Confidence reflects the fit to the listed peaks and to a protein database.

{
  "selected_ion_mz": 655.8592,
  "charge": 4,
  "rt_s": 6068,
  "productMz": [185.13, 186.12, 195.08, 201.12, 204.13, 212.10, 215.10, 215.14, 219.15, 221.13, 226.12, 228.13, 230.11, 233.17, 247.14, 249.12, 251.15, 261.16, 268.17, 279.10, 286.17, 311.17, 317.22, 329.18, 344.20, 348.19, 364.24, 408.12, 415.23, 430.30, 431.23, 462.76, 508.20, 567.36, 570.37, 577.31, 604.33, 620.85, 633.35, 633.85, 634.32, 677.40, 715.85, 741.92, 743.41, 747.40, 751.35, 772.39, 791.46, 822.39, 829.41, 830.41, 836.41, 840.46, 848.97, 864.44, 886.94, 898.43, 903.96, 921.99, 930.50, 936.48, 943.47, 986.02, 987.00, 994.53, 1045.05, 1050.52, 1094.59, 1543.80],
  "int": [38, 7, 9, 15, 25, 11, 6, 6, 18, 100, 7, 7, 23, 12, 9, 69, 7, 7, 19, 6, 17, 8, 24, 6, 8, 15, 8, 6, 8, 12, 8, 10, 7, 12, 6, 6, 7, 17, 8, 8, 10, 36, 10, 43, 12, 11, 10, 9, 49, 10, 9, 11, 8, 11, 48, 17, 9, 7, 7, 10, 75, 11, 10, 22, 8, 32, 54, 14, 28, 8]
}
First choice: AITFVTQYDVELFQRIEHLIGK
Posterior probability: 99%
Alternative assignments: none in contention
Explained intensity: 78%
Backbone bonds with an ion: 15 of 21
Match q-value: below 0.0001
Observed mass: 2619.408 Da
Peak annotations:
  185.13 b2
  186.12 y2-18
  201.12 internal-VT
  204.13 y2
  212.10 internal-TQ-18
  215.10 internal-DV
  215.14 internal-IT
  219.15 internal-FV-28
  221.13 internal-TF-28
  230.11 internal-TQ
  233.17 internal-LF-28
  247.14 internal-FV
  249.12 internal-TF
  251.15 internal-HL
  261.16 internal-LF
  268.17 b3-18
  279.10 internal-YD
  286.17 b3
  311.17 internal-VTQ-18
  317.22 y3
  329.18 internal-VTQ
  348.19 internal-TFV
  364.24 internal-HLI
  415.23 b4-18
  430.30 y4
  508.20 internal-TQYD
  567.36 y5
  620.85 y10(2+)
  633.35 b6
  677.40 y11(2+)
  741.92 y12(2+)
  743.41 b7-18
  791.46 y13(2+)
  840.46 y14-17(2+)
  848.97 y14(2+)
  921.99 y15-17(2+)
  930.50 y15(2+)
  986.02 y16-17(2+)
  994.53 y16(2+)
  1045.05 y17(2+)
  1094.59 y18(2+)

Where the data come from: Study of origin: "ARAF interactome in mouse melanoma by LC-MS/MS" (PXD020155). Biological source: Mus musculus. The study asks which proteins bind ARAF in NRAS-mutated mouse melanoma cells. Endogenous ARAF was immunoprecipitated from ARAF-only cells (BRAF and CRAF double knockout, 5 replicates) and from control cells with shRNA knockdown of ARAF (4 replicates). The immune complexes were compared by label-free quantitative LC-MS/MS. Recorded for this sample: strain: NRAS-mutated mouse melanoma cells; material: cultured melanoma cells; medium: HAM F-12 with 10% fetal bovine serum; extract: anti-ARAF immunoprecipitation, on-bead tryptic digest. Digested with trypsin. How were the spectra acquired? On Q Exactive HF-X, using HCD.